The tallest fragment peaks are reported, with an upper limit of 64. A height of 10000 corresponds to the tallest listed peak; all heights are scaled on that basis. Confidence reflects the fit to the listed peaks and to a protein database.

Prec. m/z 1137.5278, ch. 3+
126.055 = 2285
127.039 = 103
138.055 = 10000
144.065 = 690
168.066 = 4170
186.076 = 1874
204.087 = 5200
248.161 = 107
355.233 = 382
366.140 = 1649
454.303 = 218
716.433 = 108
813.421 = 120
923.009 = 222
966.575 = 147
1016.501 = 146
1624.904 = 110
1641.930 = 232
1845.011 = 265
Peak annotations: 138.055 [oxonium HexNAc fragment], 204.087 [oxonium HexNAc], 168.066 [oxonium HexNAc-2H2O], 186.076 [oxonium HexNAc-H2O], 366.140 [oxonium HexHexNAc], 144.065 [oxonium HexNAc fragment], 355.233 [b3], 1845.011 [Y1], 1641.930 [Y0], 923.009 [Y1++], 454.303 [b4], 966.575 [b8], 813.421 [y7], 716.433 [b6], 248.161 [y2]
Candidate: LLQVVYLHSNNITK, glycosylated (about 1769 Da of glycan, composition uncertain)
Confidence in the match: fairly high
Precursor neutral mass: 3409.562 Da

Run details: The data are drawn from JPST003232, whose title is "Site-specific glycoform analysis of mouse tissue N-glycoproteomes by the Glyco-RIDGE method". The sample was sourced from Mus musculus. The study maps site-specific N-glycoforms across six mouse tissues (kidney, liver, pancreas, spleen, stomach, testis) to compare glycan heterogeneity between tissues. It uses an MS1-based glycopeptide detection method (Glyco-RIDGE). Glycopeptides were desialylated and some were fractionated on reversed-phase (ODS) before LC-MS. Tissue proteins digested, glycopeptides enriched and desialylated (sialidase), optionally fractionated on ODS; analysed on monolithic column nanoLC with LTQ Orbitrap Velos, data-dependent HCD. The sample: material: pancreas. Protease used: trypsin. Data acquired on LTQ Orbitrap Velos.